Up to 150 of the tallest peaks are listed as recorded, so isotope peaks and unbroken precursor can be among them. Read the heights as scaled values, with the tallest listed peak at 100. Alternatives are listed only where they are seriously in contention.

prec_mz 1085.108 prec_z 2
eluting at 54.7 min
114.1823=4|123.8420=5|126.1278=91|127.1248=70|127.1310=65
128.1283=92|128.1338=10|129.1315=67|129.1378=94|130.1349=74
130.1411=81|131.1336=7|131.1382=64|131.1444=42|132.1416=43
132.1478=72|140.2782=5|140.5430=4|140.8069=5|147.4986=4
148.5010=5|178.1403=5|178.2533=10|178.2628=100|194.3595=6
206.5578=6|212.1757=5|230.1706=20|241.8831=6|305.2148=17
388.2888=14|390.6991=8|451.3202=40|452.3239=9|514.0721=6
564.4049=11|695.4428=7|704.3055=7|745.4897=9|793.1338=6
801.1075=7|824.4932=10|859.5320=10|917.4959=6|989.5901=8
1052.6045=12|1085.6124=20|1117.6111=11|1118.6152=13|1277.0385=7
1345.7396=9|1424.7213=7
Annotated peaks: 451.32 (y1); 564.40 (y2); 695.44 (y3); 824.49 (y4); 1052.60 (y6); 1424.72 (y9); 745.49 (b4); 859.53 (b5); 1117.61 (b7); 1345.74 (b9); 305.21 (cleaved tag); 126.13 (reporter); 127.12 (reporter); 127.13 (reporter); 128.13 (reporter); 128.13 (reporter); 129.13 (reporter); 129.14 (reporter); 130.13 (reporter); 130.14 (reporter); 131.13 (reporter); 131.14 (reporter); 131.14 (reporter); 132.14 (reporter); 132.15 (reporter); 452.32 (y1 M+1); 1118.62 (b7 M+1)
Top hit: VNVK(tmtpro)NEEIDEMIK(tmtpro) (confident)
Formula: C82[13C]14H163N19[15N]4O30S | Monoisotopic mass: 2168.2008 Da | Intensity explained: 79% | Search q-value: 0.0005 | Residues whose order the peaks leave open: V1-K4, I8-D9

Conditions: Species: Mus musculus. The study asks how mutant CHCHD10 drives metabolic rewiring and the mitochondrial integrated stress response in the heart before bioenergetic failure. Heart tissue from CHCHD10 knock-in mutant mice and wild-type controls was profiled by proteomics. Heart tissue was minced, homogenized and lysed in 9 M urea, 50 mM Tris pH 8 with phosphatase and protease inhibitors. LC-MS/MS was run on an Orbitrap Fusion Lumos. Conditions of this sample: material: heart. The peptides come from proteins digested with trypsin. Instrument: Orbitrap Fusion Lumos, HCD.